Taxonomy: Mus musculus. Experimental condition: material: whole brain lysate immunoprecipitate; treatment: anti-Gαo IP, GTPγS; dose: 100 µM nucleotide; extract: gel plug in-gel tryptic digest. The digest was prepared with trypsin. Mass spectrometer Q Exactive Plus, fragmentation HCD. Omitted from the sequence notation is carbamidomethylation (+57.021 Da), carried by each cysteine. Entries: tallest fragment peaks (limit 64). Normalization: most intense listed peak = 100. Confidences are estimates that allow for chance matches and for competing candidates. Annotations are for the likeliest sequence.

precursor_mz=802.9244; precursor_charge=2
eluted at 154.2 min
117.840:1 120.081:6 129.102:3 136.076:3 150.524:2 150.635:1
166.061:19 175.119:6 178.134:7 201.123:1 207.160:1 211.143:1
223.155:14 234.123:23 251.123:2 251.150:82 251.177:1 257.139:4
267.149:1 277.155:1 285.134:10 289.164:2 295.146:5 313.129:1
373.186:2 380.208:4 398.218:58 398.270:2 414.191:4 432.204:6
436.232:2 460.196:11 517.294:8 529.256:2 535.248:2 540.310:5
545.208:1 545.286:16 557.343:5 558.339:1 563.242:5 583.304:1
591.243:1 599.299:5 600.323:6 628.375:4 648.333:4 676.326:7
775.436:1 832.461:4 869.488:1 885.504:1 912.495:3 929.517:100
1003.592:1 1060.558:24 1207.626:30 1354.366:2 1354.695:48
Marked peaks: {"175.12": "y1 +R", "557.34": "y5", "628.38": "y6 +A", "832.46": "y8 +GF", "929.52": "y9 +P", "1060.56": "y10 +M", "1207.63": "y11 +F", "1354.70": "y12 +F", "251.15": "b2 +LH", "398.22": "b3 +F", "545.29": "b4 +F", "676.33": "b5 +M", "540.31": "y5-NH3", "912.50": "y9-NH3", "380.21": "b3-H2O", "223.16": "a2", "517.29": "a4", "648.33": "a5", "211.14": "int PL", "257.14": "int HF-CO", "267.15": "int FF-CO", "285.13": "int HF", "295.15": "int FF", "373.19": "int PGFA", "432.20": "int HFF", "563.24": "int HFFM", "120.08": "immonium F"}
Candidate peptides:
  LHFFMPGFAPLTAR (99%)
Theoretical neutral mass: 1603.8333 Da; Share of listed intensity explained: 81%; Cleavages seen: 8 of 13; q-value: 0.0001